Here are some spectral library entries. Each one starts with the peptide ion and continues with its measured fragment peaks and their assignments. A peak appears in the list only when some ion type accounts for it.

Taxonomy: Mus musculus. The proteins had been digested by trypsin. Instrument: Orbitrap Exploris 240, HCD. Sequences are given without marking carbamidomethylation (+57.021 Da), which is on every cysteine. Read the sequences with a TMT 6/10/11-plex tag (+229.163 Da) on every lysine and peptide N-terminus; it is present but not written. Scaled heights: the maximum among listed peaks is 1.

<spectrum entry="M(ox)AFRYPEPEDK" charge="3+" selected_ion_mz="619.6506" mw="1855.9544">
<productMz>112.085 120.079 136.074 230.167 359.197 376.270 384.239 491.295 531.304 598.317 602.324 705.355 717.386 734.375 740.873 828.417 846.426 897.432 943.477 1076.554 1106.544</productMz>
<relInt>0.039 0.057 0.174 0.326 0.084 0.311 0.059 0.121 0.060 1.000 0.032 0.043 0.583 0.057 0.221 0.047 0.049 0.044 0.193 0.044 0.045</relInt>
<label>"immonium R-NH3" "immonium F" "immonium Y" "whole tag" "y4^2" "y1" "b2-CH4SO" "y2" "b3-CH4SO" "p-CH4SO^3" "y3-H2O" "y9^2" "y4" "b4-NH3" "y10^2" "y5-H2O" "y5" "b5-NH3" "y6" "b7-CH4SO" "y7"</label>
</spectrum>
Confidence in the match: confident, 99%

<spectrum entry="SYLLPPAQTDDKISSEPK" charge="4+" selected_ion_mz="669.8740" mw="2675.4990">
<productMz>136.074 141.100 169.095 195.110 230.166 237.164 266.146 297.151 317.197 376.270 394.202 452.263 462.248 473.321 480.258 565.346 586.367 593.340 602.360 610.273 623.883 625.336 657.688 678.428 681.394 689.352 689.395 706.422 738.906 776.422 789.429 844.453 844.948 853.457 879.971 888.975 937.501 986.028</productMz>
<relInt>0.112 0.042 0.045 0.048 0.298 0.052 0.080 0.039 0.085 0.111 0.063 0.093 0.020 0.481 0.409 0.190 0.048 1.000 0.020 0.025 0.150 0.022 0.121 0.097 0.098 0.023 0.069 0.893 0.118 0.161 0.149 0.034 0.062 0.072 0.032 0.094 0.166 0.032</relInt>
<label>"immonium Y" "internal-PA-CO" "internal-PA" "internal-PP" "whole tag" "y2^2" "internal-PPA" "internal-PAQ" "b1" "y1" "internal-PPAQ" "a2" "b2-H2O" "y2" "b2" "a3" "internal-DKI" "b3" "y3" "internal-PPAQTD" "y7^2" "y13^3" "y14^3" "a4" "y8^2" "internal-TDDK" "y4" "b4" "y9^2" "y5" "y10^2" "y11-H2O^2" "y11-NH3^2" "y11^2" "y12-H2O^2" "y12^2" "y13^2" "y14^2"</label>
</spectrum>
Confidence in the match: confident, 99%

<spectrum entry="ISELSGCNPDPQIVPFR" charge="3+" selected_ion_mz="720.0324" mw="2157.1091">
<productMz>120.079 133.041 145.059 175.116 185.089 198.121 212.099 213.084 217.130 218.056 226.115 230.166 245.124 275.076 305.156 315.254 339.197 343.249 402.207 419.233 428.749 430.280 438.264 518.300 531.326 559.320 631.382 644.407 672.403 731.438 741.423 742.413 759.434 798.444 816.453 839.464 856.489 948.485 971.515 976.480 1062.525 1068.562 1090.521 1302.597</productMz>
<relInt>0.052 0.132 0.033 0.145 0.053 0.049 0.029 0.166 0.046 0.026 0.301 0.130 0.026 0.051 0.033 0.055 0.187 0.086 0.146 0.339 0.062 0.077 0.067 0.220 0.083 0.502 0.219 0.072 0.341 0.049 0.054 0.068 0.342 0.055 0.170 0.032 1.000 0.132 0.030 0.117 0.039 0.078 0.120 0.067</relInt>
<label>"immonium F" "immonium C(cam)" "internal-SG" "y1" "internal-PD-CO" "internal-PQ-CO" "internal-NP" "internal-PD" "internal-PF-CO" "internal-GC" "internal-PQ" "whole tag" "internal-PF" "internal-CN" "y2-NH3" "a1" "internal-PQI" "b1" "y3-NH3" "y3" "y7^2" "b2" "internal-PQIV" "y4" "a3" "b3" "y5" "a4" "b4" "a5" "b5-H2O" "y6-NH3" "b5" "b6-H2O" "b6" "y7-NH3" "y7" "a7" "y8" "b7" "a8" "y9" "b8" "b10"</label>
</spectrum>
Confidence in the match: confident, 99%

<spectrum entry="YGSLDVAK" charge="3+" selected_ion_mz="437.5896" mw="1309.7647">
<productMz>187.105 215.099 229.115 230.166 359.244 365.233 376.270 393.228 429.297 447.306 450.248 509.284 519.269 537.279 546.373 622.367 632.351 650.361 661.398 747.375 765.385 864.452</productMz>
<relInt>0.133 0.014 0.029 0.232 0.013 0.047 0.533 0.088 0.010 1.000 0.146 0.187 0.163 0.603 0.153 0.135 0.029 0.189 0.082 0.016 0.964 0.014</relInt>
<label>"internal-DV-CO" "internal-DV" "internal-LD" "whole tag" "y1-NH3" "a1" "y1" "b1" "y2-H2O" "y2" "b2" "a3" "b3-H2O" "b3" "y3" "a4" "b4-H2O" "b4" "y4" "b5-H2O" "b5" "b6"</label>
</spectrum>
Confidence in the match: confident, 99%